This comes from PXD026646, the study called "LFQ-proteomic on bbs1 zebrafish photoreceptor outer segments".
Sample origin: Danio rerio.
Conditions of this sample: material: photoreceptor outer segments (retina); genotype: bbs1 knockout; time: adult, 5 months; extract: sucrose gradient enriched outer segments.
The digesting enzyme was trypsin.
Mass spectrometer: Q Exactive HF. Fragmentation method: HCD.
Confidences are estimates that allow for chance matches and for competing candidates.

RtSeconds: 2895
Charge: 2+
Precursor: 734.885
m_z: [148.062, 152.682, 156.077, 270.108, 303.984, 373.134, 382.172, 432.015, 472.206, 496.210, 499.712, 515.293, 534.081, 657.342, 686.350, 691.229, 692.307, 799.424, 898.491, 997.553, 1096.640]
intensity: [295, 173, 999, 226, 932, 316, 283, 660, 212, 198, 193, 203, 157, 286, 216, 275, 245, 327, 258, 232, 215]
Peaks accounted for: y6 686.350 | y7 +L 799.424 | y8 +V 898.491 | y9 +V 997.553 | y10 +V 1096.640 | b3 +DEQ 373.134 | b4 +V 472.206
Potential peptides:
1) DEQVVVLHDSSLK: 90%
Theoretical neutral mass: 1467.7569 Da; Explained intensity: 26%; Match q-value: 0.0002; Protein match: Lysophospholipase D GDPD1 isoform X1 (gdpd1, A0AC58HAR6); Taxon: Danio rerio